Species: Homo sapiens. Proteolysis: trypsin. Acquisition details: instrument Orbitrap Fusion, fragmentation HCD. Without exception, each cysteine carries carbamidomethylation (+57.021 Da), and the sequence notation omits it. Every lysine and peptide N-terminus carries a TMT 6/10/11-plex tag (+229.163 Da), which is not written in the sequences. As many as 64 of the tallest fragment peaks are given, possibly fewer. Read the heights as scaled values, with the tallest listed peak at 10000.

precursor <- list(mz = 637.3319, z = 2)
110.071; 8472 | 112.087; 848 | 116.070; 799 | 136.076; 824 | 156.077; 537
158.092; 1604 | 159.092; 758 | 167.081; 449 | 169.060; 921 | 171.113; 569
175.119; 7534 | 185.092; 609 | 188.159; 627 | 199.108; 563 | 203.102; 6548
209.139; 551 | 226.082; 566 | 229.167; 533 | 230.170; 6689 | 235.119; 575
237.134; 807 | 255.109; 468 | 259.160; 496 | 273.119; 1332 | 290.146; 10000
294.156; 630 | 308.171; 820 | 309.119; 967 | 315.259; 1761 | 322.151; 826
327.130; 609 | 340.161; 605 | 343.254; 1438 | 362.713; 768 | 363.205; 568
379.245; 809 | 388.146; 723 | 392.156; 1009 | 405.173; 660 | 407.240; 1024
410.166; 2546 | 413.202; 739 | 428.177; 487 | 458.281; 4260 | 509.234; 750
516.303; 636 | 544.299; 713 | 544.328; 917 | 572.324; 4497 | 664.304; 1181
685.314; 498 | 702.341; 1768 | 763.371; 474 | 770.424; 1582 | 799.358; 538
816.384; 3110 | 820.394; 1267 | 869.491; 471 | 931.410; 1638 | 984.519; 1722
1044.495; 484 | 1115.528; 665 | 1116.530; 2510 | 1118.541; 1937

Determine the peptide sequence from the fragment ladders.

The uncharged mass of the precursor at m/z 637.3319 (2+) is 1272.649 Da.

From the C-terminus, the y series, with water plus one proton (19.018) as its origin:
y1 175.119: +156.101 = R
y2 290.146: +115.027 = D
y3 405.173: +115.027 = D
y? 702.341: +297.168 = a gap (residues unknown)
y? 816.384: +114.043 = N
y? 931.410: +115.026 = D
From: last y ion; to: whole peptide (MH+); difference: 342.25 = L/I with the terminal +229.16

The b-ion series, read from the N-terminus, with a start of 1.007 (one proton):
b1 343.254: +342.247 = L/I with the terminal +229.16
b2 458.281: +115.027 = D
b3 572.324: +114.043 = N
b5 770.424: +198.100 = perhaps P + T (order unknown)
b6 869.491: +99.067 = V
b7 984.519: +115.028 = D
MH+ less water exceeds the last b ion by 271.13, corresponding to perhaps D + R (order unknown)

Together the steps give LDN{198.100}VDDR, with each open stretch written as its mass. L = Leu or Ile.

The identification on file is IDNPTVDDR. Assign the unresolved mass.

198.100: PT, 198.100 by calculation
Calculated mass 1272.651 Da; observed 1272.649 Da.

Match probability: 99%
Matched peaks: 175.119 = y1; 290.146 = y2; 405.173 = y3; 702.341 = y6; 816.384 = y7; 931.410 = y8; 343.254 = b1; 458.281 = b2; 572.324 = b3; 770.424 = b5; 869.491 = b6; 984.519 = b7; 158.092 = y1-NH3; 273.119 = y2-NH3; 388.146 = y3-NH3; 685.314 = y6-NH3; 799.358 = y7-NH3; 315.259 = a1; 544.328 = a3; 171.113 = int PT-CO; 199.108 = int PT; 327.130 = int DNP; 413.202 = int PTVD; 428.177 = int DNPT; 112.087 = Imm-R-NH3; 230.170 = intact tag